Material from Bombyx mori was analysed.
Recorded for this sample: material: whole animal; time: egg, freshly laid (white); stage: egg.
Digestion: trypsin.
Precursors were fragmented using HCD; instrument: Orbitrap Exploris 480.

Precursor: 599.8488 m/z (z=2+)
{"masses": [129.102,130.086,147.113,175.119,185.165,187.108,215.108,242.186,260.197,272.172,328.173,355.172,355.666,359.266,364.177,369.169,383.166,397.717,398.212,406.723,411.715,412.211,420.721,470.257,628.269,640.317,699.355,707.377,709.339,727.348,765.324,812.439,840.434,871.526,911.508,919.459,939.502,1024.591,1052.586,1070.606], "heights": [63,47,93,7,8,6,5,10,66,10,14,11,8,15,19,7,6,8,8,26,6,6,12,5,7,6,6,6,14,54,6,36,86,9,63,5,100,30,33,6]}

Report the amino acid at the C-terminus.
Lysine, symbol K.

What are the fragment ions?
y1+ +K at 147.113, y2+ +L at 260.197, y3+ +V at 359.266, y8+ at 871.526, b3+ +GNR at 328.173, b6+ +PTN at 640.317, b7+ +S at 727.348, b7++ at 364.177, b8+ +I at 840.434, b8++ at 420.721, b9+ +V at 939.502, b9++ at 470.257, b10+ +L at 1052.586, y1-H2O+ at 129.102, y1-NH3+ at 130.086, y2-H2O+ at 242.186, b7-H2O+ at 709.339, b7-H2O++ at 355.172, b7-NH3++ at 355.666, b8-H2O++ at 411.715, b8-NH3++ at 412.211, a7+ at 699.355, a8+ at 812.439, a9+ at 911.508, a10+ at 1024.591

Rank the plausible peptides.
GNRPTNSIVLK
Certainty: 99%
Also possible: nothing close

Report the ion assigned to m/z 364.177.
m/z 364.177 is due to b7++, that is, the first 7 residues (GNRPTNS), charge 2+.

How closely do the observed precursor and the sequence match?
The theoretical m/z is 599.8488, which gives an error of +0.1 ppm.